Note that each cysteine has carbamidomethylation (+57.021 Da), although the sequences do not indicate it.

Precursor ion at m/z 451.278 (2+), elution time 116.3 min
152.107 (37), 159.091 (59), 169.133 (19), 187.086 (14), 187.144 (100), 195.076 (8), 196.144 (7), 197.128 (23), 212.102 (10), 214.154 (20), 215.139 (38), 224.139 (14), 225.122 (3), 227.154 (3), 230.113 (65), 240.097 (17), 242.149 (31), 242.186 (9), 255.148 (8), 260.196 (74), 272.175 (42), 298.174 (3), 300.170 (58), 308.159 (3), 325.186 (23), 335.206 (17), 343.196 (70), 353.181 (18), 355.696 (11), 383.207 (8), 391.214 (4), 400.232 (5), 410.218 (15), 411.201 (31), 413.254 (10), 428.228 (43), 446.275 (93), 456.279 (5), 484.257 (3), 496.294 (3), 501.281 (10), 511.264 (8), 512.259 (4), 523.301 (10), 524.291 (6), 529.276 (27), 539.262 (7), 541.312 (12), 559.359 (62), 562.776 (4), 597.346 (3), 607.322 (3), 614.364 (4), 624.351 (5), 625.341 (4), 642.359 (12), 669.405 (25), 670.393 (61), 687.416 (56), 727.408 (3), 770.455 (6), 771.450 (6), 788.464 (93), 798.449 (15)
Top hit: LTQLWLK [0.99]
Modifications: none
Formula: C44H72N10O10
Matched intensity: 76%
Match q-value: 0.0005
Annotation:
152.107 37 ?
159.091 59 imm(W)
169.133 19 ?
187.086 14 ?
187.144 100 a2
195.076 8 ?
196.144 7 ?
197.128 23 b2-H2O
212.102 10 int(TQ-H2O)
214.154 20 int(QL-CO)
215.139 38 b2
224.139 14 ?
225.122 3 ?
227.154 3 ?
230.113 65 int(TQ)
240.097 17 ?
242.149 31 int(QL)
242.186 9 y2-H2O
255.148 8 ?
260.196 74 y2
272.175 42 int(LW-CO)
298.174 3 ?
300.170 58 int(LW)
308.159 3 ?
325.186 23 b3-H2O
335.206 17 ?
343.196 70 b3
353.181 18 ?
355.696 11 ?
383.207 8 ?
391.214 4 ?
400.232 5 ?
410.218 15 ?
411.201 31 ?
413.254 10 int(LWL)
428.228 43 int(QLW)
446.275 93 y3
456.279 5 b4
484.257 3 ?
496.294 3 ?
501.281 10 ?
511.264 8 ?
512.259 4 ?
523.301 10 ?
524.291 6 ?
529.276 27 int(TQLW)
539.262 7 ?
541.312 12 int(QLWL)
559.359 62 y4
562.776 4 ?
597.346 3 ?
607.322 3 ?
614.364 4 a5
624.351 5 b5-H2O
625.341 4 ?
642.359 12 b5
669.405 25 ?
670.393 61 y5-NH3
687.416 56 y5
727.408 3 ?
770.455 6 y6-H2O
771.450 6 ?
788.464 93 y6
798.449 15 ?

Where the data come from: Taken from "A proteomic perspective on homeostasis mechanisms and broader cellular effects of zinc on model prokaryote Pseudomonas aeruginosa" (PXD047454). The sample material stems from Pseudomonas aeruginosa PAO1. Sample details: material: cells; medium: M9 minimal medium; time: 16 h (mid-log phase). Protease used: trypsin. Instrument for these spectra: Q Exactive.